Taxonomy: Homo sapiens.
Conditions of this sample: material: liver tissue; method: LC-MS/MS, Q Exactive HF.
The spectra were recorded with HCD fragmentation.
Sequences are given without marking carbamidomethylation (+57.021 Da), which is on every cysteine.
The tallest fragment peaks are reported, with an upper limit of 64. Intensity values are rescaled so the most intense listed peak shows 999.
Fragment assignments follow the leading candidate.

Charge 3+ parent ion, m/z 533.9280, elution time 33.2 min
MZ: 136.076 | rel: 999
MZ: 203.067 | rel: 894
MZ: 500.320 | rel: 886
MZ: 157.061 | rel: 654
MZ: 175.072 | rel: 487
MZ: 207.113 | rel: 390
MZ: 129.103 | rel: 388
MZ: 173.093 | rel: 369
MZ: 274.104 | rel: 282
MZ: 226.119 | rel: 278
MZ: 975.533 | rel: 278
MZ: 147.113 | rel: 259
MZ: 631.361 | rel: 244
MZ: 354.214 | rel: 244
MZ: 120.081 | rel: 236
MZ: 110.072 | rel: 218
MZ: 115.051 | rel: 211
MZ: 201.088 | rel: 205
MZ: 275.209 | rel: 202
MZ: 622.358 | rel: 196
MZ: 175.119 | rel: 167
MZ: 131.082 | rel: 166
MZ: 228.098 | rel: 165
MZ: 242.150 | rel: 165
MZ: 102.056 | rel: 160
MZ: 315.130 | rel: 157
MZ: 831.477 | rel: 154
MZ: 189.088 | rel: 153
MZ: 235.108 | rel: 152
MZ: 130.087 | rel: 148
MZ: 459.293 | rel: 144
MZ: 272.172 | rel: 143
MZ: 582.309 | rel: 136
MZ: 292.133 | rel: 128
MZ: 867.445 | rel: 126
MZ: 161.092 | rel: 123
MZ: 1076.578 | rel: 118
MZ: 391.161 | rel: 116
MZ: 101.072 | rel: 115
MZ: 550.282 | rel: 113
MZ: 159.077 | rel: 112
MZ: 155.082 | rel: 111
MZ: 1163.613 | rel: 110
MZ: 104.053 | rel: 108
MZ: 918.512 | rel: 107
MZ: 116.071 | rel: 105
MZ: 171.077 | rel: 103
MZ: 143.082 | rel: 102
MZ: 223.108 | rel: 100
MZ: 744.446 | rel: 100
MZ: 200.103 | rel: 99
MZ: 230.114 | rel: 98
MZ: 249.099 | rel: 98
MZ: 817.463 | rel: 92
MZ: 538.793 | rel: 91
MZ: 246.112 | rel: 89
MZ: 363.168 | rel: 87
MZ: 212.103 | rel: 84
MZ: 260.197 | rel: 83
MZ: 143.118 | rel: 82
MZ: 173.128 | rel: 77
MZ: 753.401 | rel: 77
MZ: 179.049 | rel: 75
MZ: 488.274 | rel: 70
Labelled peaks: 101.072 = imm Q | 104.053 = imm M | 129.103 = y1-H2O | 130.087 = y1-NH3 | 131.082 = internal TG-CO | 136.076 = imm Y | 147.113 = y1 | 159.077 = internal TG | 161.092 = internal ST-CO | 171.077 = internal ST-H2O | 175.072 = a2 | 189.088 = internal ST | 203.067 = b2 | 207.113 = internal AY-CO | 226.119 = internal PQ | 235.108 = internal AY | 242.150 = y4-NH3++ | 246.112 = a3 | 274.104 = b3 | 275.209 = y2 | 354.214 = internal PQK | 488.274 = y9++ | 500.320 = y4 | 538.793 = y10++ | 582.309 = y11++ | 631.361 = y5 | 744.446 = y6 | 831.477 = y7 | 918.512 = y8 | 975.533 = y9 | 1076.578 = y10 | 1163.613 = y11
What it could be:
- SDAYSTGSSLMPQKK - very high
Intensity explained: 63%
Cleavages seen: 12 of 14
Protein's organism: Homo sapiens
Neutral mass: 1598.762 Da